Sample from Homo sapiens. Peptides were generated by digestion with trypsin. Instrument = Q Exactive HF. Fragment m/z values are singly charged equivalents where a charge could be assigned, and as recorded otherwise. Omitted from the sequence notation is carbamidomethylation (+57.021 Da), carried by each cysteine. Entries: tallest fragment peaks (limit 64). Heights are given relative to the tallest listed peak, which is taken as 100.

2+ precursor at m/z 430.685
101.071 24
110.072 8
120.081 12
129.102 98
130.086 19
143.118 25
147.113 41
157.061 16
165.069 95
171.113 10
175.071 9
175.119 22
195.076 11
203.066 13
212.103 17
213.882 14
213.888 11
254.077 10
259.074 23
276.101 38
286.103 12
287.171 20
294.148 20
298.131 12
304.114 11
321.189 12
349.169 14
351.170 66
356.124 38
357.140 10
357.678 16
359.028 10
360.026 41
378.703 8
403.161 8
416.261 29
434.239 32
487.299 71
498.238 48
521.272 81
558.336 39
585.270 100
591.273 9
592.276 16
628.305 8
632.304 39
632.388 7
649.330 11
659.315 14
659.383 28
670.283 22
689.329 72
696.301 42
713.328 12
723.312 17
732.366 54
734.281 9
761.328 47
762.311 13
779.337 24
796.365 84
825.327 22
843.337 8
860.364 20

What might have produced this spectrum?
* M(ox)QSFGM(ox)K	99%

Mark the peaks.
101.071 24 imm. Q
110.072 8 ?
120.081 12 imm. F
129.102 98 y1-18
130.086 19 y1-17
143.118 25 ?
147.113 41 y1
157.061 16 ?
165.069 95 ?
171.113 10 ?
175.071 9 ?
175.119 22 ?
195.076 11 ?
203.066 13 ?
212.103 17 b2-64
213.882 14 ?
213.888 11 ?
254.077 10 ?
259.074 23 b2-17
276.101 38 b2
286.103 12 ?
287.171 20 y3-64
294.148 20 y2
298.131 12 ?
304.114 11 ?
321.189 12 ?
349.169 14 ?
351.170 66 y3
356.124 38 ?
357.140 10 ?
357.678 16 ?
359.028 10 ?
360.026 41 ?
378.703 8 ?
403.161 8 ?
416.261 29 ?
434.239 32 y4-64
487.299 71 ?
498.238 48 y4
521.272 81 y5-64
558.336 39 ?
585.270 100 y5
591.273 9 ?
592.276 16 ?
628.305 8 ?
632.304 39 ?
632.388 7 ?
649.330 11 y6-64
659.315 14 ?
659.383 28 ?
670.283 22 ?
689.329 72 ?
696.301 42 y6-17
713.328 12 y6
723.312 17 ?
732.366 54 ?
734.281 9 ?
761.328 47 ?
762.311 13 ?
779.337 24 ?
796.365 84 ?
825.327 22 ?
843.337 8 ?
860.364 20 prec

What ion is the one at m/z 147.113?
m/z 147.113 = y1; the last residue (K), charge 1+.

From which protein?
D-3-phosphoglycerate dehydrogenase (PHGDH, O43175), residues 164 to 170.

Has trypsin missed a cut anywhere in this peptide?
No missed cleavages.